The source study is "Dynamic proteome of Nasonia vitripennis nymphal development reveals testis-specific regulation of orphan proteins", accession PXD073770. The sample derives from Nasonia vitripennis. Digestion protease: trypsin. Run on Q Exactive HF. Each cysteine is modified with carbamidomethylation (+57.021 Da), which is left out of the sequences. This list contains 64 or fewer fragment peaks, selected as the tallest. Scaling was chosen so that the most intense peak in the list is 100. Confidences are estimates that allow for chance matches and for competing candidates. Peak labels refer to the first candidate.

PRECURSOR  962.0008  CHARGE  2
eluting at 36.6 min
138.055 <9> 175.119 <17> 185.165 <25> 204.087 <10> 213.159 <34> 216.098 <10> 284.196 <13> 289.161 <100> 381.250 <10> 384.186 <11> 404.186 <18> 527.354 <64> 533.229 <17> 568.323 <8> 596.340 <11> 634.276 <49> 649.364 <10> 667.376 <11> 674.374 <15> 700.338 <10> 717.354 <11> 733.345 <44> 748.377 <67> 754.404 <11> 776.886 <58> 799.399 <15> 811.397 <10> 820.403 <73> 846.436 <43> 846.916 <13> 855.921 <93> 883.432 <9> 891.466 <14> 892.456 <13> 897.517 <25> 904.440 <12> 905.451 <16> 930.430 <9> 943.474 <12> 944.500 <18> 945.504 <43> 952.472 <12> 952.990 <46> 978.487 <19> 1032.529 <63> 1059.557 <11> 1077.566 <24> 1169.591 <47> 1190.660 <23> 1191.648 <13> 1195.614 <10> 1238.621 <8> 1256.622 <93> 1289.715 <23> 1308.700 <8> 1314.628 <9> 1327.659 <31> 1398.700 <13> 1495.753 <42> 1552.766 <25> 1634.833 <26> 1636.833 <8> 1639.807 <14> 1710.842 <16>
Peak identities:
175.119	y1
289.161	y2
404.186	y3
533.229	y4
634.276	y5
733.345	y6
846.436	y7
945.504	y8
1032.529	y9
1169.591	y10
1256.622	y11
1327.659	y12
1398.700	y13
1495.753	y14
748.377	y14 2+
1552.766	y15
776.886	y15 2+
1639.807	y16
820.403	y16 2+
1710.842	y17
855.921	y17 2+
905.451	y18 2+
213.159	b2
284.196	b3
596.340	b7
667.376	b8
754.404	b9
891.466	b10
1077.566	b12
1190.660	b13
1289.715	b14
1634.833	b17
1238.621	y11-H2O
811.397	y16-H2O 2+
846.916	y17-H2O 2+
649.364	b8-H2O
1059.557	b12-H2O
185.165	a2
952.990	precursor-H2O 2+
216.098	ASG internal
Best hit: LVASGPAASHSVIVTEDNR (prob. 99%)
Formula: C81H135N25O29
Calculated monoisotopic mass: 1921.9858 Da
Error: +0.7 ppm
Cleavages seen: 18 of 18
Protein match: Protein RCC2 homolog (100119107, A0A7M7QRQ6)
Protein positions: 120-138